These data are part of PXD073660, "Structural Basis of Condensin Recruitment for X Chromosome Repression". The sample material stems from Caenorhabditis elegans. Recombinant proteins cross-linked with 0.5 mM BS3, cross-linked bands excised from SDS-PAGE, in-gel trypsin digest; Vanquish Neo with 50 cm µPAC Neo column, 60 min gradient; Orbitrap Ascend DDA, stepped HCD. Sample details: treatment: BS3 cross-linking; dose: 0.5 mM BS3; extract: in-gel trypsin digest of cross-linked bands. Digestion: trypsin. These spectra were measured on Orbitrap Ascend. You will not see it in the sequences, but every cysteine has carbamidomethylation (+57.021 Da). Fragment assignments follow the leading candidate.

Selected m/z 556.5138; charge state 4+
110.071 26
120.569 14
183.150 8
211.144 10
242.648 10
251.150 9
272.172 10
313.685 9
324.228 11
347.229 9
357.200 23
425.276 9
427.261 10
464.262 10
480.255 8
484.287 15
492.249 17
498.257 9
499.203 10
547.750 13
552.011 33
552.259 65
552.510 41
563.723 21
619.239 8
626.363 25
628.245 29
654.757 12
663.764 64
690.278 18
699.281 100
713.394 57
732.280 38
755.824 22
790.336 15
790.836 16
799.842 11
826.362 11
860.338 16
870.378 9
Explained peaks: [(347.23, "y3 +LSK"), (484.29, "y4 +H"), (242.65, "y4++"), (626.36, "y6 +AA"), (313.69, "y6++"), (713.39, "y7 +S"), (357.20, "y7++"), (732.28, "b6"), (860.34, "b7 +Q"), (499.20, "b8++ +H"), (563.72, "b9++ +E"), (628.25, "b10++ +E"), (663.76, "b11++ +A"), (699.28, "b12++ +A"), (755.82, "b13++ +L"), (870.38, "b16++ +SAA"), (619.24, "b10-H2O++"), (654.76, "b11-H2O++"), (690.28, "b12-H2O++"), (790.34, "b14-H2O++"), (552.01, "precursor-H2O++++"), (552.26, "precursor-NH3++++"), (251.15, "internal HL"), (110.07, "immonium H"), (552.51, "precursor-NH3++++ isotope"), (790.84, "b14-H2O++ isotope")]
Ranking:
1) EESRDDQHEEAALSAAHLSK (confidence 99%)
PTMs: none
Calculated monoisotopic mass: 2222.0200 Da
Explained intensity: 82%
Cleavages seen: 11 of 19
Protein match: Mitotic chromosome and X-chromosome-associated protein mix-1 (mix-1, Q09591)
Residues: 286-305